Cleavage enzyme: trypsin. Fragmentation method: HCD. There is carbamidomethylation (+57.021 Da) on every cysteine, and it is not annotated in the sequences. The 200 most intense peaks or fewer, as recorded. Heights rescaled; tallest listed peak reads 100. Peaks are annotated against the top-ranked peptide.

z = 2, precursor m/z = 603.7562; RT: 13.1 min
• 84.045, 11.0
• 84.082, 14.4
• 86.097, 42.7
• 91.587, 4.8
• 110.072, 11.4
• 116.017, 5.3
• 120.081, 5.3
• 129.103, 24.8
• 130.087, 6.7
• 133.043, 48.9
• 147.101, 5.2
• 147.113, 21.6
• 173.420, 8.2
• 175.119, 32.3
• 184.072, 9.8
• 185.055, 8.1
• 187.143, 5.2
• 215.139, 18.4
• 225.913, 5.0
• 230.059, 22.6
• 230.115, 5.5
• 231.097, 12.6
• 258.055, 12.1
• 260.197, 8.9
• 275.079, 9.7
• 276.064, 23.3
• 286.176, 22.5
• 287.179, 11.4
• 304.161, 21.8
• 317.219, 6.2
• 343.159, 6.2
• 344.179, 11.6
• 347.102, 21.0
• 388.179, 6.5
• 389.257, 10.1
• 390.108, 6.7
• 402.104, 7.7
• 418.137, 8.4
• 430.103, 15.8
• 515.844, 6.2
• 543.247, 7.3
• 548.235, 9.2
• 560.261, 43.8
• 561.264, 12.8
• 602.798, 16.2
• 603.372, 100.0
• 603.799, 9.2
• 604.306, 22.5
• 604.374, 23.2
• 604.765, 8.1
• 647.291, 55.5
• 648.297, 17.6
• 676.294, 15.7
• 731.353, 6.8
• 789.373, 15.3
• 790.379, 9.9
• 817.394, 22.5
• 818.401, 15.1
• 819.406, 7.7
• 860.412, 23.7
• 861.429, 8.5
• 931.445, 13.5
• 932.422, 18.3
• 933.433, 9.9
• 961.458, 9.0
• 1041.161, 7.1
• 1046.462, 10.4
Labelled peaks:
175.12  y1
304.16  y2
548.24  y4
676.29  y5
789.37  y6
860.41  y7
931.45  y8
1046.46  y9
276.06  b2
347.10  b3
418.14  b4
258.06  b2-H2O
133.04  a1
84.05  immonium E-H2O
86.10  immonium L/I
790.38  y6 iso1
Candidates, best first:
1. CDAALQEDER [firm]
Modifications: only the fixed ones
Chemical formula: C46H75N15O21S
Monoisotopic mass: 1205.4983 Da
Mass error: -0.3 ppm
Explained intensity: 30%
Bonds covered: 8 of 9
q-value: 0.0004
Neutral mass: 1205.498 Da
Order not shown by the fragments: E7-D8